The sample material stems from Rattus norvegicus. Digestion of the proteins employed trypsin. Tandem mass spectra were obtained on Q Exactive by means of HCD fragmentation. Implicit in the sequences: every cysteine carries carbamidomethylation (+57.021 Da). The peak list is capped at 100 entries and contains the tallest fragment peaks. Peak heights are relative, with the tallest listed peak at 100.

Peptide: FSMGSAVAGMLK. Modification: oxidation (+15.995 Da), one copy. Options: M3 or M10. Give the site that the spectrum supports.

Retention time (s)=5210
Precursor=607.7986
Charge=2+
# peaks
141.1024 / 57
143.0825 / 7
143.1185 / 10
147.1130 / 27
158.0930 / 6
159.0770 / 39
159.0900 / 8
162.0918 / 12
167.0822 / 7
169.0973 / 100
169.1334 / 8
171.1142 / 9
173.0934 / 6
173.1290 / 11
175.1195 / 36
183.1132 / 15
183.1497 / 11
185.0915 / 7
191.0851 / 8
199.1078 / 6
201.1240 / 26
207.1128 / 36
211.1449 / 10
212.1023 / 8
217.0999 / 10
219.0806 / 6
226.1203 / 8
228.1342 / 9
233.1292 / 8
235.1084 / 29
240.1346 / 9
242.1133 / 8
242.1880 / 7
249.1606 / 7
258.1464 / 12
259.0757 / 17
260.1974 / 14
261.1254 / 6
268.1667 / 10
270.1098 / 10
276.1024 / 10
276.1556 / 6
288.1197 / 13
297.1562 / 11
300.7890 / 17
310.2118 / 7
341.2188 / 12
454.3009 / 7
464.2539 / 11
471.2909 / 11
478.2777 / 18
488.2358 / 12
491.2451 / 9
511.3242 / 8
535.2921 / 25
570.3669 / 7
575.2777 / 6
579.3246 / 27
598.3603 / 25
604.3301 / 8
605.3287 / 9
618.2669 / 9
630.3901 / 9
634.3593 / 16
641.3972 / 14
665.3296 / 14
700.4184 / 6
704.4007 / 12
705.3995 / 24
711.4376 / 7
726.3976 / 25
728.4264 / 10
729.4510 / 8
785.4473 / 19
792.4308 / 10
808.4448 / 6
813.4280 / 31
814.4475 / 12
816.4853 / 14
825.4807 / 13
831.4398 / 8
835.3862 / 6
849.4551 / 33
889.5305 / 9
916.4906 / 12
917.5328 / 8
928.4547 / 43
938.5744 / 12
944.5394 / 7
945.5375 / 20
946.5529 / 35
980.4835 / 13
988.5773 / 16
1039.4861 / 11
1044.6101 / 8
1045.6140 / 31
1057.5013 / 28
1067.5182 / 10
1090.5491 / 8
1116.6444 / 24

The site of modification is M10; the peptide is FSMGSAVAGM(+15.99)LK. Putting the modification on M10 matches y5 at 535.2921, y7 at 705.3995 and y9 at 849.4551; putting it on M3 does not.

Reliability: near certain, 99%
What each peak is:
m/z 147.1130: y1 +K
m/z 260.1974: y2 +L
m/z 464.2539: y4 +GM(+15.99)
m/z 535.2921: y5 +A
m/z 634.3593: y6 +V
m/z 705.3995: y7 +A
m/z 792.4308: y8 +S
m/z 849.4551: y9 +G
m/z 980.4835: y10 +M
m/z 1067.5182: y11 +S
m/z 235.1084: b2 +FS
m/z 242.1880: y2-18
m/z 471.2909: y5-64
m/z 641.3972: y7-64
m/z 728.4264: y8-64
m/z 831.4398: y9-18
m/z 916.4906: y10-64
m/z 217.0999: b2-18
m/z 207.1128: a2